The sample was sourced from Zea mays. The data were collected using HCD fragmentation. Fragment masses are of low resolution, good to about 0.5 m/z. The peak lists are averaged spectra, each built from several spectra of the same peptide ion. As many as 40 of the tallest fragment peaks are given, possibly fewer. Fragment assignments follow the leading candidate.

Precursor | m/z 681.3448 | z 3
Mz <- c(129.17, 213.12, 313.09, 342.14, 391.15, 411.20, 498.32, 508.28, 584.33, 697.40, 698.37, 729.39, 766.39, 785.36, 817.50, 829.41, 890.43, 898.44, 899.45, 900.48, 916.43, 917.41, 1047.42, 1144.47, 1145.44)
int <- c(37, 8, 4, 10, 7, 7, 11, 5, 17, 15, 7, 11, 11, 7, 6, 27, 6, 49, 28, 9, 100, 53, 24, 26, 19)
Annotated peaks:
y6 829.41
y7 +S 916.43
y8 +M 1047.42
y9 +P 1144.47
b5 584.33
b6 +I 697.40
b8 +SN 898.44
b9^2 +P 498.32
b7-H2O 766.39
b6 iso1 698.37
y7 iso1 917.41
y9 iso1 1145.44
Likeliest peptide: NLKPMISNPMSTYNLYR (confidence 0.90)
Modified residues: none; Backbone bonds with an ion: 6 of 16; Order not shown by the fragments: N1-M5, S7-N8, T12-R17